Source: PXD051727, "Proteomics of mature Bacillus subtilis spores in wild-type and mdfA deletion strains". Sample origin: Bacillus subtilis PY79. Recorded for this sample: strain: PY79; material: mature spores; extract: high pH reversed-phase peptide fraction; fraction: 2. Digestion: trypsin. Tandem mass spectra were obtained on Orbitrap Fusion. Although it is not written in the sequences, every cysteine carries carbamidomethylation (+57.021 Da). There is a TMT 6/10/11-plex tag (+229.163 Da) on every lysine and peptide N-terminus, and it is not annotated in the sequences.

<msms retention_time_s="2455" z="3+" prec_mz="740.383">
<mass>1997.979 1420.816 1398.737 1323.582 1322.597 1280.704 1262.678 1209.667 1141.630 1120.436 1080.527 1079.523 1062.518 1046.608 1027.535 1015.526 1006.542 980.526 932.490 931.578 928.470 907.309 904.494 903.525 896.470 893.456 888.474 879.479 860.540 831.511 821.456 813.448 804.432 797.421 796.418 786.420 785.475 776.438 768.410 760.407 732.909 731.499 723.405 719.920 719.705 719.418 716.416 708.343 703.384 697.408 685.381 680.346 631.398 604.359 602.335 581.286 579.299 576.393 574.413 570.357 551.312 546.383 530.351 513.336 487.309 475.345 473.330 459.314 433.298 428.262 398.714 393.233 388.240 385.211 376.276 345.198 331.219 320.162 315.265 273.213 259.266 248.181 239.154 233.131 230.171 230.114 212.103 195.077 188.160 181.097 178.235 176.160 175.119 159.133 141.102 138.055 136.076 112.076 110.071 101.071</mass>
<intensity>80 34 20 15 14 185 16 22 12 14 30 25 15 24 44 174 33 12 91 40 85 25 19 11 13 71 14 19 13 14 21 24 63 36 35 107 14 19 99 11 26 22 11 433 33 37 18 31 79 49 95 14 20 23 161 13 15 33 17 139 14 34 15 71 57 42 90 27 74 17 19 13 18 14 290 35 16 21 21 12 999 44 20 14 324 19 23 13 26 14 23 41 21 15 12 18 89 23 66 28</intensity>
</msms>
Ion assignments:
- 101.071: imm(Q)
- 110.071: imm(H)
- 230.171: intact tag
- 331.219: b1
- 376.276: y1
- 388.240: b2
- 398.714: y5-NH3 2+
- 459.314: a3
- 487.309: b3
- 513.336: y2
- 570.357: y3
- 602.335: b4
- 685.381: y4
- 703.384: b5
- 776.438: a6
- 786.420: b6-H2O
- 796.418: y5-NH3
- 797.421: y5-NH3 isotope
- 804.432: b6
- 813.448: y5
- 904.494: a7
- 928.470: y6
- 932.490: b7
- 1015.526: b8-CH4SO
- 1027.535: y7
- 1079.523: b8
- 1080.527: b8 isotope
Sequence: TGVDTTQM[Oxidation]IVDQDGHK
Chance of being right: 99%
PTMs: oxidation on M8 | Cleavages seen: 15 of 15 | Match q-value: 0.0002 | Protein match: 5-dehydro-2-deoxygluconokinase (iolC, P42414) | Residues: 82-97 | Protein's organism: Bacillus subtilis | Order taken from the database: none